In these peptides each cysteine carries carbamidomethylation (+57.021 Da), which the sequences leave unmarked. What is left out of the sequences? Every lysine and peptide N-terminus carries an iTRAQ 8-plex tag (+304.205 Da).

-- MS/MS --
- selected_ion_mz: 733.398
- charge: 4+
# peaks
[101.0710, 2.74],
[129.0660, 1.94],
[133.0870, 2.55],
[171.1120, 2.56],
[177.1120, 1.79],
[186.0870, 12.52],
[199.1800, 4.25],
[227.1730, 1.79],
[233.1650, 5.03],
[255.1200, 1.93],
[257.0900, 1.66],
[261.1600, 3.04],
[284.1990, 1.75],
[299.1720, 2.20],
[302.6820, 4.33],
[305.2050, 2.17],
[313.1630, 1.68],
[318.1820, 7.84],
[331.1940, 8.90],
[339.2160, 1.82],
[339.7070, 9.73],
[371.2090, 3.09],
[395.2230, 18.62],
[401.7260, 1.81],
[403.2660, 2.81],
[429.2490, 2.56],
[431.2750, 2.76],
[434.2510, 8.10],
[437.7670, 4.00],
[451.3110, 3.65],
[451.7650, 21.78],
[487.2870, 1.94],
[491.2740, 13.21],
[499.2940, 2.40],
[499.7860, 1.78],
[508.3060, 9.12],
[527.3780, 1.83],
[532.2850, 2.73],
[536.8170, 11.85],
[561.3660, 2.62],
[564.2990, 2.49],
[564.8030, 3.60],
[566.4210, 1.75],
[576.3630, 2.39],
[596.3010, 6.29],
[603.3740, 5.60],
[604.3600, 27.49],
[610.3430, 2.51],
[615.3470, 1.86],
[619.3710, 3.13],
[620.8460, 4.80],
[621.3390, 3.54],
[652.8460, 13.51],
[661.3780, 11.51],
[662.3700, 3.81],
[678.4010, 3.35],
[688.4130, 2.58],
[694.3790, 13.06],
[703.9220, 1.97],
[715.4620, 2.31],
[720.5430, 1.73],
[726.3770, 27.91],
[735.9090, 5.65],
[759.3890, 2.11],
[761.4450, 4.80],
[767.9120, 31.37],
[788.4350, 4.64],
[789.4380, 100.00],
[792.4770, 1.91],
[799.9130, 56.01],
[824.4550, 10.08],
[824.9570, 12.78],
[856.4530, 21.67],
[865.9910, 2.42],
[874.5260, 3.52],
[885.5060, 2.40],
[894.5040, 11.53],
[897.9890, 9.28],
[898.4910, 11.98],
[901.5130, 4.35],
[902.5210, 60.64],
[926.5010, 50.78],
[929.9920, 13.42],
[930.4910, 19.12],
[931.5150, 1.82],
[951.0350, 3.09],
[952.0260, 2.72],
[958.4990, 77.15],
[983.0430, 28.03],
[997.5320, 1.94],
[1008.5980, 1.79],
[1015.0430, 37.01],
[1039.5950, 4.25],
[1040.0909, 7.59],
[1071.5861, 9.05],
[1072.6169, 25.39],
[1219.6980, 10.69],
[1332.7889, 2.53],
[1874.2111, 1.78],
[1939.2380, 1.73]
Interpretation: EGLGQIIGFIFFLEM[Oxidation]IM[Oxidation]RPIGGR
Confidence: very high, 99%
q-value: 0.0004; Protein match: Uncharacterized protein (PTTT1_LOCUS15334, A0A8J9T9Z0); Organism: Phaeodactylum tricornutum; Precursor neutral mass: 2929.563 Da
Peaks accounted for: 499.2940 y5 | 401.7260 y7++ | 596.3010 y10++ | 652.8460 y11++ | 726.3770 y12++ | 799.9130 y13++ | 856.4530 y14++ | 929.9920 y15++ | 958.4990 y16++ | 1015.0430 y17++ | 1071.5861 y18++ | 434.2510 b1 | 491.2740 b2 | 604.3600 b3 | 661.3780 b4 | 789.4380 b5 | 902.5210 b6 | 1072.6169 b8 | 1219.6980 b9 | 1332.7889 b10 | 898.4910 y8-NH3 | 564.2990 y10-CH4SO++ | 620.8460 y11-CH4SO++ | 694.3790 y12-CH4SO++ | 767.9120 y13-CH4SO++ | 824.4550 y14-CH4SO++ | 897.9890 y15-CH4SO++ | 926.5010 y16-CH4SO++ | 983.0430 y17-CH4SO++ | 885.5060 b6-NH3 | 576.3630 a3 | 761.4450 a5 | 874.5260 a6 | 171.1120 int(GL) | 186.0870 int(GQ) | 199.1800 int(II-CO) | 227.1730 int(II) | 233.1650 int(FI-CO) | 261.1600 int(FI) | 284.1990 int(IIG) | 299.1720 int(LGQ) | 318.1820 int(IGF) | 101.0710 imm(Q) | 824.9570 y14-CH4SO++ 13C | 930.4910 y15++ 13C

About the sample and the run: Species: Phaeodactylum tricornutum. Recorded for this sample: material: cells. Digestion protease: trypsin. Mass spectrometer used: LTQ Orbitrap Velos.